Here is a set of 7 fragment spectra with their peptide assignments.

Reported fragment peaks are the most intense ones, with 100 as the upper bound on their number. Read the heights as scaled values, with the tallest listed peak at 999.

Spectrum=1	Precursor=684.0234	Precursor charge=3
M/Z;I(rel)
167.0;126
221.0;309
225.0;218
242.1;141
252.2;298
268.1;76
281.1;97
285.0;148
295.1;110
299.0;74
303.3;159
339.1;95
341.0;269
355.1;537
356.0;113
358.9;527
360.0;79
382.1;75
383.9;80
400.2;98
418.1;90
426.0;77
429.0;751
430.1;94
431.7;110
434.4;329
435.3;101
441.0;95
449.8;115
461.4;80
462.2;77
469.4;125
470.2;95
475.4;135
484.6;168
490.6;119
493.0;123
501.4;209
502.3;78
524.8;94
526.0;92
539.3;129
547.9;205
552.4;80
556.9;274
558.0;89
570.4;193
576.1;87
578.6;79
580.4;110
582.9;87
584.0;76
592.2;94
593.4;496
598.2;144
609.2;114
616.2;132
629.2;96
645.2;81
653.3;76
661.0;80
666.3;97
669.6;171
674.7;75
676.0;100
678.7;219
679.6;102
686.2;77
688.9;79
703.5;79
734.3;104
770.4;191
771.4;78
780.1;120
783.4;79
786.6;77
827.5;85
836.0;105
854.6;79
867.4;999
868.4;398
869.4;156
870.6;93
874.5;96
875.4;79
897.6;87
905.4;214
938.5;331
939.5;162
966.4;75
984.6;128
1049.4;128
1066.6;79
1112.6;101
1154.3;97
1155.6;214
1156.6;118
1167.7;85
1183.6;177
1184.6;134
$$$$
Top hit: R(+10.01)K(+8.01)PPTANNSQAPSTNSEPK(+8.01) (0.99)
Precursor mass error: +1.7 ppm; Species: Homo sapiens; Precursor neutral mass: 2049.048 Da
Fragment annotation:
- 867.4: y8
- 868.4: y8 M+1
- 938.5: y9
- 434.4: y8^2
- 252.2: y2
- 556.9: b10^2
- 547.9: b10-H2O^2
- 570.4: a5
- 770.4: y7
- 1183.6: b11
- 939.5: y9 M+1
- 1184.6: b11 M+1
- 984.6: b9
- 469.4: a4
- 493.0: b9^2
- 580.4: b5-H2O
- 1112.6: b10
- 400.2: b3
- 666.3: y6-NH3
- 874.5: y17^2
- 592.2: b11^2
- 1066.6: y10
- 771.4: y7 M+1

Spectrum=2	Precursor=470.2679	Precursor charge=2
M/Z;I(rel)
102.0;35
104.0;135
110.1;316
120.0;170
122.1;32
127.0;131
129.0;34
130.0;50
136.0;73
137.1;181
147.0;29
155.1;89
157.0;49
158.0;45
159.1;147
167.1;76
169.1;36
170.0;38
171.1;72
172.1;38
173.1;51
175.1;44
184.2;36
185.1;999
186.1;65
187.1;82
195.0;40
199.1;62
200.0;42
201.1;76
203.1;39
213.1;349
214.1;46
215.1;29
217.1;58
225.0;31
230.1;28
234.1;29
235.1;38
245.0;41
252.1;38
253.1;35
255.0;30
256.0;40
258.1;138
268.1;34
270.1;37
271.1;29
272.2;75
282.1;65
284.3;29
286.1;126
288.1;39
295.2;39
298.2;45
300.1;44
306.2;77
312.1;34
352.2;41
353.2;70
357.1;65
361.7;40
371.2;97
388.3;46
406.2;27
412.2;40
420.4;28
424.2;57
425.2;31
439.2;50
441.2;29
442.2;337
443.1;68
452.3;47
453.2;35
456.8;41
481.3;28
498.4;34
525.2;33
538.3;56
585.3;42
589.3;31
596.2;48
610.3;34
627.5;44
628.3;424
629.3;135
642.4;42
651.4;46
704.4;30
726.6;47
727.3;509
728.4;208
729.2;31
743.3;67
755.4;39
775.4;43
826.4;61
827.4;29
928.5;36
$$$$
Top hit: LVVWAADR(+10.01) (0.99)
Precursor mass error: -0.1 ppm; Species: Homo sapiens; Precursor neutral mass: 938.521 Da
Fragment annotation:
- 185.1: y1 or a2
- 727.3: y6
- 628.3: y5
- 213.1: b2
- 442.2: y4
- 728.4: y6 M+1
- 159.1: Imm-W
- 629.3: y5 M+1
- 371.2: y3
- 167.1: y1-H2O
- 353.2: y3-H2O
- 443.1: y4 M+1
- 282.1: y2-H2O
- 826.4: y7
- 424.2: y4-H2O
- 300.1: y2
- 195.0: b2-H2O
- 755.4: b7
- 498.4: b4
- 610.3: y5-H2O
- 312.1: b3
- 284.3: a3
- 827.4: y7 M+1

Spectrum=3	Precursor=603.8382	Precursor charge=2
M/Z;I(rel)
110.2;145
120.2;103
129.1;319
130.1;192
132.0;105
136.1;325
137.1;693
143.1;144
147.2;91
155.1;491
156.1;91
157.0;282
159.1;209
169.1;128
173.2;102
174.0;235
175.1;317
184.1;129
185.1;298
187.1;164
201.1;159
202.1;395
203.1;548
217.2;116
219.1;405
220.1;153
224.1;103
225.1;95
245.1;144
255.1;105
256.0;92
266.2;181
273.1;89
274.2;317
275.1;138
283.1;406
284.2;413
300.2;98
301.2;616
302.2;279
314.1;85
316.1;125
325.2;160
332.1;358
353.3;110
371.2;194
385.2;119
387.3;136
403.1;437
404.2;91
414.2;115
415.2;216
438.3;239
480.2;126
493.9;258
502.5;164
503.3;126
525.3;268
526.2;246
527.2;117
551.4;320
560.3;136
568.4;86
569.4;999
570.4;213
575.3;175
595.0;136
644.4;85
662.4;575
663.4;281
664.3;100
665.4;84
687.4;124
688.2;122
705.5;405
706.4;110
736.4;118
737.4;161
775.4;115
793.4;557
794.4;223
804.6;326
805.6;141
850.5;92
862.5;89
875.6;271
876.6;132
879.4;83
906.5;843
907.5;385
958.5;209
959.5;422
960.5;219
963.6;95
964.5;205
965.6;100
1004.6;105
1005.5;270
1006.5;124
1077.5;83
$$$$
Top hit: SDEAVK(+8.01)PFGLK(+8.01) (0.99)
Precursor mass error: -0.7 ppm; Species: Homo sapiens; Precursor neutral mass: 1205.662 Da
Fragment annotation:
- 569.4: y5
- 137.1: y1-H2O
- 203.1: b2
- 155.1: y1
- 403.1: b4
- 705.5: y6
- 332.1: b3
- 804.6: y7
- 175.1: a2
- 185.1: b2-H2O
- 875.6: y8
- 438.3: y8^2
- 570.4: y5 M+1
- 325.2: y3
- 805.6: y7 M+1
- 560.3: y10^2
- 595.0: precursor-H2O^2
- 876.6: y8 M+1
- 385.2: b4-H2O
- 706.4: y6 M+1
- 353.3: y6^2
- 1004.6: y9
- 120.2: Imm-F
- 404.2: b4 M+1
- 314.1: b3-H2O

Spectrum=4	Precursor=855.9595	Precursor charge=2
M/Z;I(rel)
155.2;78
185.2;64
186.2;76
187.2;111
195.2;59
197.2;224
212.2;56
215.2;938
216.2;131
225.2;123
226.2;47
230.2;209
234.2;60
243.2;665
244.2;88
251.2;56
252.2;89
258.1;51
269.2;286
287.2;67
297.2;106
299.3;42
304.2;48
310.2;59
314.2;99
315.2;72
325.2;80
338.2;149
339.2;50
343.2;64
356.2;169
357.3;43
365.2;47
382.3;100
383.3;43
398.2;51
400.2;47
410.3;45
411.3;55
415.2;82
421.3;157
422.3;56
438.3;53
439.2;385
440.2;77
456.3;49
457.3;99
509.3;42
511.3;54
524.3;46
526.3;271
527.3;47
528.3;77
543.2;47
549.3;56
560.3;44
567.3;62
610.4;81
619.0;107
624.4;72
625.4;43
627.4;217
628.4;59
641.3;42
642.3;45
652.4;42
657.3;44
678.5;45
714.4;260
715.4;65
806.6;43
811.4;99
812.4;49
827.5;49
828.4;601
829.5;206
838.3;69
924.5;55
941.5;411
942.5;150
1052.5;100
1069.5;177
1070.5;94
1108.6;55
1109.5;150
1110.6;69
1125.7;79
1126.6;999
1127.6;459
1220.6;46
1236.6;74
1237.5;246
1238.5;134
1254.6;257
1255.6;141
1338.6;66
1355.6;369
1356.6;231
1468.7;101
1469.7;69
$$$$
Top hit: EILTQGQINSTSGLNK(+8.01) (0.99)
Precursor mass error: +0.3 ppm; Species: Homo sapiens; Precursor neutral mass: 1709.904 Da
Fragment annotation:
- 1126.6: y11
- 215.2: a2
- 243.2: b2
- 828.4: y8
- 1127.6: y11 M+1
- 941.5: y9
- 439.2: y4
- 1355.6: y13
- 269.2: y2
- 526.3: y5
- 714.4: y7
- 1254.6: y12
- 1237.5: y12-NH3
- 1356.6: y13 M+1
- 627.4: y6
- 829.5: y8 M+1
- 1069.5: y10
- 356.2: b3
- 421.3: y4-H2O
- 1109.5: y11-NH3
- 942.5: y9 M+1
- 338.2: b3-H2O
- 1238.5: y12-NH3 M+1
- 225.2: b2-H2O
- 619.0: y12-H2O^2
- 1468.7: y14
- 382.3: y3
- 1052.5: y10-NH3
- 811.4: y8-NH3
- 457.3: b4
- 1070.5: y10 M+1
- 252.2: y2-NH3
- 155.2: y1
- 1236.6: y12-H2O
- 624.4: b6-H2O
- 1110.6: y11-NH3 M+1
- 1469.7: y14 M+1
- 715.4: y7 M+1
- 567.3: b5-H2O
- 628.4: y6 M+1
- 251.2: y2-H2O
- 1108.6: y11-H2O
- 924.5: y9-NH3
- 812.4: y8-NH3 M+1
- 527.3: y5 M+1
- 365.2: y3-NH3
- 642.3: b6
- 678.5: y13^2
- 357.3: b3 M+1
- 509.3: y5-NH3

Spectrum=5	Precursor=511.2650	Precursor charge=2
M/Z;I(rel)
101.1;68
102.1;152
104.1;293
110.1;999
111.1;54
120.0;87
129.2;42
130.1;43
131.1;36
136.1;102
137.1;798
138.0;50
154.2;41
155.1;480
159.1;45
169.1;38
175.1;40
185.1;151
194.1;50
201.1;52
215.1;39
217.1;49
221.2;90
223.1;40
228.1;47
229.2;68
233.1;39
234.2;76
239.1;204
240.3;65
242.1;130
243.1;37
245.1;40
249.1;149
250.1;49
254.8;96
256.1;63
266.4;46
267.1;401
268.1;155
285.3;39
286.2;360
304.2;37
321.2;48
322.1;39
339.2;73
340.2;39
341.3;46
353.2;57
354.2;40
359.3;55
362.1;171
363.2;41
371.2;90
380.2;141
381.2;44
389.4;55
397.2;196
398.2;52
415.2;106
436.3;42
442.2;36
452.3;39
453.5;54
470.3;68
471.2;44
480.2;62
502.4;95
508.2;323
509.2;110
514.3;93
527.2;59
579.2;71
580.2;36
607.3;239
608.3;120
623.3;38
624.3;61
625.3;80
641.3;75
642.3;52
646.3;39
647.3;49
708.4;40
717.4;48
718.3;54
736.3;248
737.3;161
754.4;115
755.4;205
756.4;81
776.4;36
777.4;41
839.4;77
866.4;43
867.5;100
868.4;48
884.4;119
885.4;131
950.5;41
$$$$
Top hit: HELQVEMK(+8.01) (0.99)
Precursor mass error: +0.1 ppm; Species: Homo sapiens; Precursor neutral mass: 1020.515 Da
Fragment annotation:
- 137.1: y1-H2O
- 155.1: y1
- 267.1: b2
- 286.2: y2
- 508.2: b4
- 104.1: Imm-M
- 736.3: b6
- 607.3: b5
- 755.4: y6
- 239.1: a2
- 397.2: y3-H2O
- 362.1: b3-H2O
- 249.1: b2-H2O
- 380.2: b3
- 608.3: b5 M+1
- 884.4: y7
- 509.2: b4 M+1
- 415.2: y3
- 867.5: b7 or y7-NH3
- 254.8: b4^2
- 502.4: precursor-H2O^2
- 514.3: y4
- 756.4: y6 M+1
- 839.4: a7
- 624.3: y5-H2O
- 718.3: b6-H2O
- 381.2: b3 M+1
- 866.4: y7-H2O
- 708.4: a6

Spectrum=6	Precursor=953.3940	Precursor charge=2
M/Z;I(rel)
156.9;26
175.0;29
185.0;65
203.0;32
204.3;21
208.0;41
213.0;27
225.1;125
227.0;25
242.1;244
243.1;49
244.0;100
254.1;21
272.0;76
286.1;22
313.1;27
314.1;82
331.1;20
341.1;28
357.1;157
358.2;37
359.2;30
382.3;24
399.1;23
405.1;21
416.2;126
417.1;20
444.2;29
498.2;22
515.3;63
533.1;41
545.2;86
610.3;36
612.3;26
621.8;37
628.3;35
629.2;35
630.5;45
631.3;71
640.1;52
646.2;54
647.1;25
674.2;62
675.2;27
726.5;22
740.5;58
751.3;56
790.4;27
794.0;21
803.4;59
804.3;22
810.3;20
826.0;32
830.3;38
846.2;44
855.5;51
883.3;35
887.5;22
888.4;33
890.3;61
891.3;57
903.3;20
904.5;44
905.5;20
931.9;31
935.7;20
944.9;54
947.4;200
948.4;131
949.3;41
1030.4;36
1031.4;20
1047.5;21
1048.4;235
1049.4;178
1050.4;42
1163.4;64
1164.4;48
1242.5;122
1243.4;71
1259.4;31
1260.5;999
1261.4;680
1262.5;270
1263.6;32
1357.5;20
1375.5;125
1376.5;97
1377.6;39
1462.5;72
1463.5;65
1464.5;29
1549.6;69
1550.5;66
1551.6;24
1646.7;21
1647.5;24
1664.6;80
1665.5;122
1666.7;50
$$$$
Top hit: LQDSSDPDTGSEEEGSSR(+10.01) (0.99)
Precursor mass error: -0.7 ppm; Species: Homo sapiens; Precursor neutral mass: 1904.773 Da
Fragment annotation:
- 1260.5: y12
- 1261.4: y12 M+1
- 242.1: b2
- 1048.4: y10
- 947.4: y9
- 1049.4: y10 M+1
- 357.1: b3
- 948.4: y9 M+1
- 416.2: y4
- 1375.5: y13
- 225.1: b2-NH3
- 1242.5: y12-H2O
- 1376.5: y13 M+1
- 545.2: y5
- 1664.6: y16
- 272.0: y2
- 1549.6: y15
- 1550.5: y15 M+1
- 185.0: y1
- 1163.4: y11
- 674.2: y6
- 890.3: y8
- 803.4: y7
- 646.2: b6
- 1164.4: y11 M+1
- 830.3: a8
- 358.2: b3 M+1
- 1030.4: y10-H2O
- 628.3: b6-H2O
- 444.2: b4
- 341.1: y3-H2O
- 675.2: y6 M+1
- 647.1: b6 M+1
- 1647.5: y16-NH3
- 399.1: y4-NH3
- 804.3: y7 M+1
- 254.1: y2-H2O
- 1646.7: y16-H2O
- 1357.5: y13-H2O
- 417.1: y4 M+1

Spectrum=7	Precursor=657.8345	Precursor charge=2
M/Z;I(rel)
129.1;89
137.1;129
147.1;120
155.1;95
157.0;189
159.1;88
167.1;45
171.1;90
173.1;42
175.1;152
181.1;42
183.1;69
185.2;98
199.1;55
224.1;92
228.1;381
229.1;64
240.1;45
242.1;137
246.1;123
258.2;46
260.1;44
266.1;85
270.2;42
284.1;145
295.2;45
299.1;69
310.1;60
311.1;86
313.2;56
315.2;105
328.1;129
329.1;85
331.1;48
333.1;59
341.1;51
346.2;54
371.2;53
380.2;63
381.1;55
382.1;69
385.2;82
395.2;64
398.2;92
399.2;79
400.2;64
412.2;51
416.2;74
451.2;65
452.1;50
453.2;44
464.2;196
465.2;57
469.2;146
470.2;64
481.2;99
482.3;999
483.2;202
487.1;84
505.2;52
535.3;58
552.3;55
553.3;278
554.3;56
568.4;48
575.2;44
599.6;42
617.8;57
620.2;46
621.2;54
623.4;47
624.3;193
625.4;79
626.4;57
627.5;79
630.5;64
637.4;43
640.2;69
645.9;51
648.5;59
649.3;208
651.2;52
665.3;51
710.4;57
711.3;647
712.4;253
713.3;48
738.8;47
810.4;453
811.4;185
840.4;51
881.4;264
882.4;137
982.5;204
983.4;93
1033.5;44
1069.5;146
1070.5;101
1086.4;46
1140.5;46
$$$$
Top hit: SSASTAVSAAPTEK(+8.01) (0.99)
Precursor mass error: -0.7 ppm; Species: Homo sapiens; Precursor neutral mass: 1313.654 Da
Fragment annotation:
- 482.3: y4
- 711.3: y7
- 810.4: y8
- 228.1: b3-H2O
- 553.3: y5
- 881.4: y9
- 712.4: y7 M+1
- 982.5: y10
- 483.2: y4 M+1
- 464.2: y4-H2O
- 624.3: y6
- 157.0: b2-H2O
- 811.4: y8 M+1
- 175.1: b2
- 1069.5: y11
- 284.1: y2
- 882.4: y9 M+1
- 137.1: y1-H2O
- 246.1: b3
- 147.1: a2
- 315.2: b4-H2O
- 1070.5: y11 M+1
- 155.1: y1
- 983.4: y10 M+1
- 266.1: y2-H2O
- 487.1: b6-H2O
- 385.2: y3
- 625.4: y6 M+1
- 416.2: b5-H2O
- 333.1: b4
- 554.3: y5 M+1
- 505.2: b6
- 1140.5: y12

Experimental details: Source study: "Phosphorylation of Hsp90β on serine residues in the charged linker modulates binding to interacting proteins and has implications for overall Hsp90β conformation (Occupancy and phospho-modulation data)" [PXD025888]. The sample derives from Homo sapiens. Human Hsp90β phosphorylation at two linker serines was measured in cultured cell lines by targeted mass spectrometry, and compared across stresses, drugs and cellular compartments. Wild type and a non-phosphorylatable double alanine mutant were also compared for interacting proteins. Mass spectrometer: Orbitrap Fusion. MS2 resolution: low (0.5 m/z tolerance).